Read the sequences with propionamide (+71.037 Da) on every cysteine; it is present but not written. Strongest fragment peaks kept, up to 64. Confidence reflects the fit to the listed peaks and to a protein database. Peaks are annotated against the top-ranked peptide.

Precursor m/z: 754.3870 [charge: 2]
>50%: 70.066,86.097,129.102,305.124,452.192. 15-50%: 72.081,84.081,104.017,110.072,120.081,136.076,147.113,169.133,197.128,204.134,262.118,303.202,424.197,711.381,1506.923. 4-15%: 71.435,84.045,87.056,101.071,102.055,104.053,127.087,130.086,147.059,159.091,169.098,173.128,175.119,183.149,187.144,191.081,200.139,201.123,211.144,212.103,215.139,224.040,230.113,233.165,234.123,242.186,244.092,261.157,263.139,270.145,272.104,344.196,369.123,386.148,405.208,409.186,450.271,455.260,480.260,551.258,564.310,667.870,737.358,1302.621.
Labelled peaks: 147.11 (y1 +K) | 261.16 (y2 +N) | 405.21 (y4 +SG) | 272.10 (b2 +CP) | 386.15 (b3 +N) | 129.10 (y1-H2O) | 130.09 (y1-NH3) | 369.12 (b3-NH3) | 147.06 (a1) | 70.07 (immonium P) | 84.08 (immonium K-NH3) | 86.10 (immonium L/I) | 87.06 (immonium N) | 136.08 (immonium Y)
Assignment: CPNLTYLNLSGNK, 0.90
Cleavages seen: 5 of 12 | Precursor neutral mass: 1506.759 Da | Stretches of unproven order: C1-P2, L4-L9, S10-G11

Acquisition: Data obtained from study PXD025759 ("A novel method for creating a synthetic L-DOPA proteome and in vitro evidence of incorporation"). The sample originates from Homo sapiens. Conditions of this sample: strain: SH-SY5Y; material: cell lysate tryptic digest (pooled, untreated cells); treatment: none (unconverted control digest); dose: none. The peptides come from proteins digested with trypsin. Spectra were acquired on Q Exactive.